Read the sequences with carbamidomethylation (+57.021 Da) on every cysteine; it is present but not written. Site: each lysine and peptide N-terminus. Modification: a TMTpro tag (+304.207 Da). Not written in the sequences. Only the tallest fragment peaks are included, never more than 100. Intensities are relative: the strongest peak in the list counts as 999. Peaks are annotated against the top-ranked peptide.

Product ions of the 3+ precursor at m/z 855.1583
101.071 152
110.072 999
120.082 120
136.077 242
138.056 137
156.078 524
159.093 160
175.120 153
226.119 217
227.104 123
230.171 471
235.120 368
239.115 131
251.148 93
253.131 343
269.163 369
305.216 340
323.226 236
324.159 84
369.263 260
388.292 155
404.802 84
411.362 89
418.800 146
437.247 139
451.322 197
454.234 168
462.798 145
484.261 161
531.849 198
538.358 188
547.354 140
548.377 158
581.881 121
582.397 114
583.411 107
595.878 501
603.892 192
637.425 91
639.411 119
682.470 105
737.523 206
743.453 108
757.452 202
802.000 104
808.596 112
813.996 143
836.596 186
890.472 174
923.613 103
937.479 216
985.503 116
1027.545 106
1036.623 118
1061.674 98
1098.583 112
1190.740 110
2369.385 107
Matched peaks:
101.071,imm(Q)
110.072,imm(H)
269.163,y2
305.216,cleaved tag
324.159,internal-PPE
369.263,b1 2+
418.800,b2 2+
437.247,internal-PPEL
454.234,internal-VPEQ
484.261,y4
531.849,b4 2+
595.878,b5 2+
737.523,b1
757.452,b8 2+
808.596,a2
813.996,b9 2+
836.596,b2
937.479,y8
1190.740,b5
Proposed sequence: KVPEQPPELPQLDSQHL
Confidence: 99%
Modifications: only the fixed ones; Monoisotopic mass: 2562.4303 Da; Bond coverage: 8 of 16; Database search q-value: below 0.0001; Source protein: Nucleobindin-1 (Nucb1, Q02819); Position in protein: 443-459; Species: Mus musculus; Observed mass: 2562.453 Da; Residues the ladder does not order: P3-E4, P6-E8, P10-D13, S14-Q15, H16-L17

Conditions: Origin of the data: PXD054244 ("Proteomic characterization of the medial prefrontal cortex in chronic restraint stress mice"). Organism: Mus musculus. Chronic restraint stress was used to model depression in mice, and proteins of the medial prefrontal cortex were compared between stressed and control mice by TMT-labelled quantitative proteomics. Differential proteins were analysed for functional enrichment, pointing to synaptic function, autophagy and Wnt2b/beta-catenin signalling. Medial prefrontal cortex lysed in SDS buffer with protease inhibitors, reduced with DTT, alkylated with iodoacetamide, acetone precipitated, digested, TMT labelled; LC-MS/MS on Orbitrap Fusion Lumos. Conditions of this sample: material: medial prefrontal cortex. enzyme=trypsin. What were the spectra measured on? Orbitrap Fusion Lumos.